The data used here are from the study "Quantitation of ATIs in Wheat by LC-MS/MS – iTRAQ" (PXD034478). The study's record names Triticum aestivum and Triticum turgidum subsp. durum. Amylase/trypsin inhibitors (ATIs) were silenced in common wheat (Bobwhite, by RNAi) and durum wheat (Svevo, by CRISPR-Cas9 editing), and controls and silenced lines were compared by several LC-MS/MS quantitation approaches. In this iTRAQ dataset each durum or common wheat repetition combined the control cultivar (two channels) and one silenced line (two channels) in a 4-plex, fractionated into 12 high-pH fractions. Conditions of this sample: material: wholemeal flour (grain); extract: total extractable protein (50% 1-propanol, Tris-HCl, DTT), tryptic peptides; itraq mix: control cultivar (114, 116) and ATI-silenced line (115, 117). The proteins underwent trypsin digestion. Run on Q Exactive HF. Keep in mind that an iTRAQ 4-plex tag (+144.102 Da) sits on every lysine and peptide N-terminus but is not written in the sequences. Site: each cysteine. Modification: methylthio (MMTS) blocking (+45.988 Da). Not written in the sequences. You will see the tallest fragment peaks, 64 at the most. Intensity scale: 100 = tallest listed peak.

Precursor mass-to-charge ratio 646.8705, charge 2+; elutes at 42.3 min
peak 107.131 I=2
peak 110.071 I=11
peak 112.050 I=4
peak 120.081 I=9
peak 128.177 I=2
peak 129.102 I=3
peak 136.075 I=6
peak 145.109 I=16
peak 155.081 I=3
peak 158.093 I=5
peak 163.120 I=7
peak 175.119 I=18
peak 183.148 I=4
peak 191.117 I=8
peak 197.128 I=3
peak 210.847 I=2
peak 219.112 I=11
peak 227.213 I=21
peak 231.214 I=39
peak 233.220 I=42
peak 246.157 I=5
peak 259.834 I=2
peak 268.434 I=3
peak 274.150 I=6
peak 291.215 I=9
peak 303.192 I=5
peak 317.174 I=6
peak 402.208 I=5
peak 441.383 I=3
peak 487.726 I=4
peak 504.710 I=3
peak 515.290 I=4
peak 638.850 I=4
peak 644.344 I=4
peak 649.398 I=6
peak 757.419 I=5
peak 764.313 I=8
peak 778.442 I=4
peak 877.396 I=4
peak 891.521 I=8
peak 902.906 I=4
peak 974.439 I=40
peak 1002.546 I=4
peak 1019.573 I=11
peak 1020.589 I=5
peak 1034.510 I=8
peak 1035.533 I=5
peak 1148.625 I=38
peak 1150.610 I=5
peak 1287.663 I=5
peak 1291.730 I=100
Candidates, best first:
1. EQLELYVVR (confidence 99%)
Modified residues: only the fixed ones
Calculated mass: 1291.7258 Da
Matched intensity: 20%
Neutral mass: 1291.726 Da
Order taken from the database: Y6-V8
Fragment annotation:
136.075 → Imm-Y
145.109 → intact tag
158.093 → y(1)-NH3
175.119 → y(1)
246.157 → a(1)
274.150 → b(1)
402.208 → b(2)
515.290 → b(3)
644.344 → b(4)
649.398 → y(5)
757.419 → b(5)
778.442 → y(6)
891.521 → y(7)
1002.546 → y(8)-NH3
1019.573 → y(8)